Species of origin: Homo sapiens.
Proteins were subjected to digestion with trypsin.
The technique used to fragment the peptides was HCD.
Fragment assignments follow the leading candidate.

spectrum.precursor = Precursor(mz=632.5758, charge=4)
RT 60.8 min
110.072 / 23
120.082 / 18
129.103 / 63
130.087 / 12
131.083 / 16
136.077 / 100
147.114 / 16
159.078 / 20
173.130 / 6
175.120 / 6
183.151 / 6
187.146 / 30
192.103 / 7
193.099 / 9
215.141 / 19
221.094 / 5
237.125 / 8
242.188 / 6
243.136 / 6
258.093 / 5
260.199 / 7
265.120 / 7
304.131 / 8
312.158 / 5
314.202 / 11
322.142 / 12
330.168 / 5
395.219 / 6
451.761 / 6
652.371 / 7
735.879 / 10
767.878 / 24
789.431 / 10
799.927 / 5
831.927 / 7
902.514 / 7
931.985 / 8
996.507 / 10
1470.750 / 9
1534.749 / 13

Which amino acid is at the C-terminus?
K = lysine.

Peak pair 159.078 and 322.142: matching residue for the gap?
The gap equals 163.064 and corresponds to tyrosine (Y), which has a residue mass of 163.063.

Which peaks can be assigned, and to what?
y1 +K 147.114
y2 +L 260.199
y5 +QTY 652.371
y6 +H 789.431
y6²⁺ 395.219
y7 +L 902.514
y7²⁺ 451.761
y12 1534.749
y12²⁺ 767.878
y13²⁺ +K 831.927
y15²⁺ +SL 931.985
y16²⁺ +E 996.507
b2 +TG 159.078
b3 +Y 322.142
y1-H2O 129.103
y1-NH3 130.087
y2-H2O 242.188
y12-CH4SO 1470.750
y12-CH4SO²⁺ 735.879
y13-CH4SO²⁺ 799.927
b3-H2O 304.131
a2 131.083
internal TL-CO 187.146
internal GY-CO 193.099
internal TL 215.141
internal GY 221.094
internal YT-CO 237.125
internal LE 243.136
internal PC[Carbamidomethyl] 258.093
internal YT 265.120
internal LES-H2O 312.158
internal LES 330.168
imm H 110.072
imm Y 136.077

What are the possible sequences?
TGYTLESLKPC[Carbamidomethyl]LM[Oxidation]DLHQTYLK
P(correct): 99%

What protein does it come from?
Cyclin-A2 (CCNA2, P20248), residues 380 to 400.